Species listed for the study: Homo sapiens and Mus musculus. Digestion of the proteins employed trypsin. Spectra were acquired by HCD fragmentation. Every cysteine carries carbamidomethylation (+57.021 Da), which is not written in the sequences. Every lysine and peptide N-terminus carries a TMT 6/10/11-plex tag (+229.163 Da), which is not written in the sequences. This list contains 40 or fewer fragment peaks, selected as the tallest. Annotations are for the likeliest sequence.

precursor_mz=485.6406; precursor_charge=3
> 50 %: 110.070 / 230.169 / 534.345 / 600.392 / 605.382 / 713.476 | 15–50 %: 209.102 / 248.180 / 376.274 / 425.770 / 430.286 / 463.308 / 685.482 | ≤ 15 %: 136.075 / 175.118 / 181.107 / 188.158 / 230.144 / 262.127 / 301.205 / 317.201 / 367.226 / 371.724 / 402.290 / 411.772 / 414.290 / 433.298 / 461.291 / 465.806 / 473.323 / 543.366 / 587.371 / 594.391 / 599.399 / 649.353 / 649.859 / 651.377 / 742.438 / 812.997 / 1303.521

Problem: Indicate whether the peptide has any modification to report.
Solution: No, none.

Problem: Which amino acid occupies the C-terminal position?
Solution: Lysine, symbol K.

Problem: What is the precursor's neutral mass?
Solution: (m/z − 1.00728) × 3 = 1453.900 Da.

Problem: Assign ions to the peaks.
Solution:
600.392: b4
110.070: imm. H
713.476: b5
605.382: y4
534.345: y3
230.169: whole tag
463.308: y2
376.274: y1
685.482: a5
425.770: b6^2
430.286: b2
209.102: HA internal
371.724: y5^2
317.201: b1
543.366: b3
181.107: HA-CO internal
402.290: a2
461.291: b7^2
587.371: y4-H2O
742.438: y5

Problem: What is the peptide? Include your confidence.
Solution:
- SILGLHAASK (confidence 99%)

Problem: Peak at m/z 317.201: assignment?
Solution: The peak at m/z 317.201 is the ion b1, which here means the first residue (S), charge 1+.

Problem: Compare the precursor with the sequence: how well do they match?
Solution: Calc. m/z 485.6414, error -1.6 ppm.